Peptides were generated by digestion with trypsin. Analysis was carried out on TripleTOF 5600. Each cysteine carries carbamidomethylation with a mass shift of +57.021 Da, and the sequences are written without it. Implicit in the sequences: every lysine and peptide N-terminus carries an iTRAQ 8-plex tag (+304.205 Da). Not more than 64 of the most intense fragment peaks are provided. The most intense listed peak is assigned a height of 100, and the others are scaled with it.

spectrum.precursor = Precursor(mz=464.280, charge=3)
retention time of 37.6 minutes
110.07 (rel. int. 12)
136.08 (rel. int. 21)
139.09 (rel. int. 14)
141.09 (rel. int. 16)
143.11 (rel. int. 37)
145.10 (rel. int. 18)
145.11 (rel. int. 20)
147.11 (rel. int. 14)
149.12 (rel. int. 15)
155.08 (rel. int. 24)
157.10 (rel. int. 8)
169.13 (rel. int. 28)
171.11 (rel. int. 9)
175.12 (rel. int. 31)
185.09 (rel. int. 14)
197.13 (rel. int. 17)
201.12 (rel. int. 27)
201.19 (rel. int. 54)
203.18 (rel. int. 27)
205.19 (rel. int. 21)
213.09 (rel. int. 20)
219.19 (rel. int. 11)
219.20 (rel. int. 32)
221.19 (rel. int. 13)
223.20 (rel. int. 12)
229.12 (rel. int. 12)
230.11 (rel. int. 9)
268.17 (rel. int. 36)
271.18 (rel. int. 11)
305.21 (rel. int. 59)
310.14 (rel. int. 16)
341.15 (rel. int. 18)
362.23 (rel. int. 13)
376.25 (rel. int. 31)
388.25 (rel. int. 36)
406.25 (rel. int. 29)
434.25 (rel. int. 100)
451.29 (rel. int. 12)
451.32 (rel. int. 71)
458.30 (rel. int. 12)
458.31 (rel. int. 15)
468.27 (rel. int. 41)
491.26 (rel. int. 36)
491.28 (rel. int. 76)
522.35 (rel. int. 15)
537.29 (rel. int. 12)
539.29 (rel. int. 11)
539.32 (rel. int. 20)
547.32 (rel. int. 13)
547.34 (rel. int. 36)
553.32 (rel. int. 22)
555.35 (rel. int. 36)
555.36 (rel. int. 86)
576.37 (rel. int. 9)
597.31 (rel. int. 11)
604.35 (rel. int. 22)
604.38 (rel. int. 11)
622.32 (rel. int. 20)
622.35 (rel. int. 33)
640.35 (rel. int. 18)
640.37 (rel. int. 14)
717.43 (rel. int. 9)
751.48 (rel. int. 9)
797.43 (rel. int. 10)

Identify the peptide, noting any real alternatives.
TFSPVPGLLR
Chance of being right: 99%

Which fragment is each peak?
{"175.12": "y1", "271.18": "y2-NH3", "376.25": "y7(2+)", "406.25": "b1", "458.31": "y4", "553.32": "b2", "555.36": "y5", "622.35": "b3-H2O", "640.35": "b3", "751.48": "y7"}